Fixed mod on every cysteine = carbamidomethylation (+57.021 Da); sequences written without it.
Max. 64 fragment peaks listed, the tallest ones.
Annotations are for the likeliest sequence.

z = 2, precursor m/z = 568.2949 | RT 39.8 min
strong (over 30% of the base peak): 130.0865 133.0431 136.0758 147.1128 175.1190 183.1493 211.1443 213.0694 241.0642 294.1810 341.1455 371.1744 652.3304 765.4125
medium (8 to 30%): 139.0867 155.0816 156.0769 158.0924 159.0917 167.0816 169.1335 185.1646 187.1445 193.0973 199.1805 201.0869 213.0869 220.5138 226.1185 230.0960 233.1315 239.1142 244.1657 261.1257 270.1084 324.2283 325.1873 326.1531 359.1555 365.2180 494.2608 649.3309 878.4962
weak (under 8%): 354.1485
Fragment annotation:
- 147.1128: y1
- 294.1810: y2
- 365.2180: y3
- 494.2608: y4
- 652.3304: y6
- 765.4125: y7
- 878.4962: y8
- 371.1744: b3
- 130.0865: y1-NH3
- 133.0431: a1
- 230.0960: a2
- 183.1493: internal PL-CO
- 201.0869: internal EA
- 211.1443: internal PL
- 324.2283: internal PLL
- 359.1555: internal GTEA
Candidate peptides:
  CPLLGTEAFK 0.99
Modified residues: only the fixed ones; Chemical formula: C51H82N12O15S; Theoretical neutral mass: 1134.5743 Da; Explained intensity: 52%; From protein: Latent-transforming growth factor beta-binding protein 2 (LTBP2, A0A3Q2GXC3); Residues: 706-715; Organism: Equus caballus; Precursor neutral mass: 1134.575 Da; Residues the ladder does not order: C1-P2, G5-T6

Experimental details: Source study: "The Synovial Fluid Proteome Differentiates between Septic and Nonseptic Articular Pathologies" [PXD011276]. The biological material was derived from Equus caballus. Synovial fluid treated with hyaluronidase, low-abundance proteins enriched with ProteoMiner beads, on-bead trypsin digestion with RapiGest; nano-LC C18 2 h gradient, Q Exactive HF positive DDA top12 HCD; Progenesis QI label-free quantification. Sample details: material: synovial fluid; health: osteoarthritis; extract: ProteoMiner low-abundance protein enrichment, on-bead tryptic digest. Proteins were subjected to digestion with trypsin.